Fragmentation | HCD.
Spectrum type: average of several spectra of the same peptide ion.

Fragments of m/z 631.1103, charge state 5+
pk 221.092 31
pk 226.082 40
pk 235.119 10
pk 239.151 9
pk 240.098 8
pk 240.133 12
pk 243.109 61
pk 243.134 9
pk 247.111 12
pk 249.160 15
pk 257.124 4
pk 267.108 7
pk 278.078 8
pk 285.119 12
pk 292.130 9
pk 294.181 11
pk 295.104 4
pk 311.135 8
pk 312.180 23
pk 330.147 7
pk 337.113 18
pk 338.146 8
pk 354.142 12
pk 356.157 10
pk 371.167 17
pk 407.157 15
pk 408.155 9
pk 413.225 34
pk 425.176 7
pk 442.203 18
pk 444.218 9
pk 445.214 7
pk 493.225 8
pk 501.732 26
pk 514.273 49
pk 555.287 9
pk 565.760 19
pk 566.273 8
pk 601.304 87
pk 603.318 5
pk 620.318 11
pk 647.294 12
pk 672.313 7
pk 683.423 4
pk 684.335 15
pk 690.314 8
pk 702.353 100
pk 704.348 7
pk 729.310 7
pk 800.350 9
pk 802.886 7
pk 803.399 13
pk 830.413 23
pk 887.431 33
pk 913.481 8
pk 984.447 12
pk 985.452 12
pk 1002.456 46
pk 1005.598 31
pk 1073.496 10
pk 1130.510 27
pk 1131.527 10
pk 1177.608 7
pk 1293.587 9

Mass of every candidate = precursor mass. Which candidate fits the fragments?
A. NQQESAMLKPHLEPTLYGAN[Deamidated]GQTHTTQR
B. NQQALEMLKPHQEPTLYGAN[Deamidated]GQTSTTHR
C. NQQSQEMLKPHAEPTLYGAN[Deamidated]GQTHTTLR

B = NQQALEMLKPHQEPTLYGAN[Deamidated]GQTSTTHR. Matches (b and y ions) = 2 for A, 22 for B and 4 for C.

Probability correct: 99%
Interpreted peaks: 312.180 y2, 413.225 y3, 514.273 y4, 601.304 y5, 702.353 y6, 830.413 y7, 887.431 y8, 444.218 y8²⁺, 1002.456 y9, 501.732 y9²⁺, 1073.496 y10, 1130.510 y11, 565.760 y11²⁺, 1293.587 y12, 647.294 y12²⁺, 802.886 y15²⁺, 243.109 b2, 371.167 b3, 442.203 b4, 555.287 b5, 684.335 b6, 620.318 b16³⁺, 984.447 y9-H2O, 493.225 y9-NH3²⁺, 226.082 b2-NH3, 354.142 b3-NH3, 425.176 b4-NH3, 221.092 internal YG, 235.119 internal PH, 243.134 internal LE, 257.124 internal QQ, 292.130 internal YGA, 407.157 internal YGAN[Deamidated], 445.214 internal ALEM, 603.318 internal PTLYGA, 690.314 internal PHQEPT, 408.155 internal YGAN[Deamidated] iso1, 803.399 y15²⁺ iso1, 985.452 y9-H2O iso1, 1131.527 y11 iso1